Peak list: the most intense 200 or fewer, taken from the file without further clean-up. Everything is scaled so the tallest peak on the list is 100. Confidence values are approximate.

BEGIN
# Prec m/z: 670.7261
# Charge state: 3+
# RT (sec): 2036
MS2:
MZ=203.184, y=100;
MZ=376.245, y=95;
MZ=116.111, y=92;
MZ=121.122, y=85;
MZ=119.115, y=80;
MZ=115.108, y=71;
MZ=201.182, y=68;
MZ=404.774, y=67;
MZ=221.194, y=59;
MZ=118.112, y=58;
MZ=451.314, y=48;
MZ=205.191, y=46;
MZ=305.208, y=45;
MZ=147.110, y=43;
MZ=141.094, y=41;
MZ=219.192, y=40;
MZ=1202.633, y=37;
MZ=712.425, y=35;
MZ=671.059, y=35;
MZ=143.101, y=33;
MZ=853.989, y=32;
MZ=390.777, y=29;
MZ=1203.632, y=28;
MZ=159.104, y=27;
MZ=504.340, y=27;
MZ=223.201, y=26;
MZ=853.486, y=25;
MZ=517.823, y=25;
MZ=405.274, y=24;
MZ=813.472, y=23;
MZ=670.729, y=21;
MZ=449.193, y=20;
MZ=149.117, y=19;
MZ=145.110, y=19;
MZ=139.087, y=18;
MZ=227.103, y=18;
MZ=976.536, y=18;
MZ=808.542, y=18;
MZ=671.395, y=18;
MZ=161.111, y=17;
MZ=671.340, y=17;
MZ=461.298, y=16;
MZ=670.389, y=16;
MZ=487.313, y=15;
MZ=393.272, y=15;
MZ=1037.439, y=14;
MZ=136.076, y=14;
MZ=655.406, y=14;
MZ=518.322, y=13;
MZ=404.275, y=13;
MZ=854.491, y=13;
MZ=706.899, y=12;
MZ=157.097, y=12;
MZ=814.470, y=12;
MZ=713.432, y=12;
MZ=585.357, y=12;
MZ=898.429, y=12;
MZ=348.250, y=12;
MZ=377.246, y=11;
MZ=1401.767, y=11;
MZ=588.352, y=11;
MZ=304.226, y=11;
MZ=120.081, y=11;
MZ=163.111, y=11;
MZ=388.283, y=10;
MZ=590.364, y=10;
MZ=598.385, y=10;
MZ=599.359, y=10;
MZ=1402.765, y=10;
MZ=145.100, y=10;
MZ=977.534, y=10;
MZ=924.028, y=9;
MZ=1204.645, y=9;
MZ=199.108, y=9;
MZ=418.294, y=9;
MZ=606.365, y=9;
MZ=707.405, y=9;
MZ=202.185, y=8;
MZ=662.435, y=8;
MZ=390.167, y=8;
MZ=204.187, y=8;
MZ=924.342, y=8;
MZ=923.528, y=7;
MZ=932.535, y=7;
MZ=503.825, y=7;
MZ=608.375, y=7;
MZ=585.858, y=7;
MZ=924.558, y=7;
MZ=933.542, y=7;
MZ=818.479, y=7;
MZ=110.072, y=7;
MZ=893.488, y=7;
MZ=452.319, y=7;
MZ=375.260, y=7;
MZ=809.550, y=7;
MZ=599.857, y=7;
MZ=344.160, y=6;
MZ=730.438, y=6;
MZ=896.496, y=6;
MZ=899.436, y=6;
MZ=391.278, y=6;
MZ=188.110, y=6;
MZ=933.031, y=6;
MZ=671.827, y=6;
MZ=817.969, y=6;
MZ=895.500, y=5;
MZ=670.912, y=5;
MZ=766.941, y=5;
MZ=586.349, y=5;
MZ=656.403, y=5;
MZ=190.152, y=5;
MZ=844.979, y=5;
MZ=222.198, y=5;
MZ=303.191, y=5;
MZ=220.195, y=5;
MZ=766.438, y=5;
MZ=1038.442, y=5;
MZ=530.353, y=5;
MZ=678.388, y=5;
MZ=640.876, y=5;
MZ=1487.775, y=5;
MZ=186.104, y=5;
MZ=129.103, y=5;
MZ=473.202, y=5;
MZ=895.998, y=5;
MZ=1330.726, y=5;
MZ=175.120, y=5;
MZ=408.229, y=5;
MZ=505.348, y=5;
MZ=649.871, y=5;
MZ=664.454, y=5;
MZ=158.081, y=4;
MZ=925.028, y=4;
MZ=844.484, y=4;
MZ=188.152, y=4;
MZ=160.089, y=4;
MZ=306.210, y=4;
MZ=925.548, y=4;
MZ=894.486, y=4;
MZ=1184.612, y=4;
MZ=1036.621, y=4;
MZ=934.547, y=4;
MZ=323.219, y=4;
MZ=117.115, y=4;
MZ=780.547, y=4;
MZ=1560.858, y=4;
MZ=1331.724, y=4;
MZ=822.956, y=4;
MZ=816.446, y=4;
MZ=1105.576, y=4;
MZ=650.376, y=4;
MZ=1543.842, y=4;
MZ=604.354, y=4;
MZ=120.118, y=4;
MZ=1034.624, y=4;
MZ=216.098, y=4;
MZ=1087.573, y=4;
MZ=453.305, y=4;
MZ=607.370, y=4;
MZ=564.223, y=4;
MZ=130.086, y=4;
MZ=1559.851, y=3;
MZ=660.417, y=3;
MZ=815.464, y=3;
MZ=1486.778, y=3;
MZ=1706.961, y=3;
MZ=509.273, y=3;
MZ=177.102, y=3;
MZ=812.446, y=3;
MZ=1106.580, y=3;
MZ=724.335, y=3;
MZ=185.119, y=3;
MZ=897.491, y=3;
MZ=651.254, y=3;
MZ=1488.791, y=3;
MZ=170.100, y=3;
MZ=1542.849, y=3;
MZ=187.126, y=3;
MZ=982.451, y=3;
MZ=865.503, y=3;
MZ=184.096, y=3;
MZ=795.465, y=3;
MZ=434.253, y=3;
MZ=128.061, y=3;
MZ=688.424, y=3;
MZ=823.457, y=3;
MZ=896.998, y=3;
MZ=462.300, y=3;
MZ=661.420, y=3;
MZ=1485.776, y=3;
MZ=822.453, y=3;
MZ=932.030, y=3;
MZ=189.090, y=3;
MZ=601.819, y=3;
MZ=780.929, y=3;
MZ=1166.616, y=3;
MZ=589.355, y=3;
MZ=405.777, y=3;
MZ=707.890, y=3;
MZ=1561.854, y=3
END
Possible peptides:
1) [iTRAQ8plex]-AK[iTRAQ8plex]PEYTGGFK[iTRAQ8plex] - 0.99
Modified residues: an iTRAQ 8-plex tag on the N-terminus, an iTRAQ 8-plex tag on K2 and an iTRAQ 8-plex tag on K10 | Chemical formula: C72[13C]21H148N21[15N]3O24 | Specificity: one end was not made by the enzyme | Stretches of unproven order: none
Identified fragments: reporter at 115.11, reporter at 116.11, reporter at 117.12, reporter at 118.11, reporter at 119.12, reporter at 120.12, reporter at 121.12, imm. Y at 136.08, internal-TGG at 216.10, a1 at 348.25, b1 at 376.25, b1 isotope at 377.25, internal-PEY at 390.17, b2++ at 404.77, b2++ isotope at 405.27, b2++ 2nd isotope at 405.78, y1 at 451.31, y1 isotope at 452.32, b3++ at 453.31, b4++ at 517.82, b4++ isotope at 518.32, y2 at 598.39, b5++ at 599.36, b5++ isotope at 599.86, y8++ at 601.82, b6-H2O++ at 640.88, b6++ at 649.87, b6++ isotope at 650.38, y3 at 655.41, precursor+++ at 670.73, precursor+++ isotope at 671.06, precursor+++ 2nd isotope at 671.40, b7++ at 678.39, b8++ at 706.90, b8++ isotope at 707.41, y4 at 712.43, y4 isotope at 713.43, a2 at 780.55, y5-H2O at 795.47, b2 at 808.54, b2 isotope at 809.55, y5 at 813.47, y5 isotope at 814.47, y9++ at 817.97, y6 at 976.54, y6 isotope at 977.53, b4 at 1034.62, y7-H2O at 1087.57, y7 at 1105.58, y7 isotope at 1106.58, y8-H2O at 1184.61, y8 at 1202.63, y8 isotope at 1203.63, y8 2nd isotope at 1204.65, b9-NH3 at 1542.85, b9-NH3 isotope at 1543.84, b9 at 1559.85, b9 isotope at 1560.86, b9 2nd isotope at 1561.85

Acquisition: The sample originates from Sus scrofa domesticus. Experimental condition: run type: fraction series; strain: Duroc x Landrace x Large White crossbred; material: longissimus dorsi skeletal muscle; multiplexed diets: control (1.31% lysine), lysine deficiency (0.83% lysine), lysine rescue, pooled reference; fraction: 14. Cleaved with trypsin. Instrument used: Orbitrap Fusion. Fragmentation used: HCD.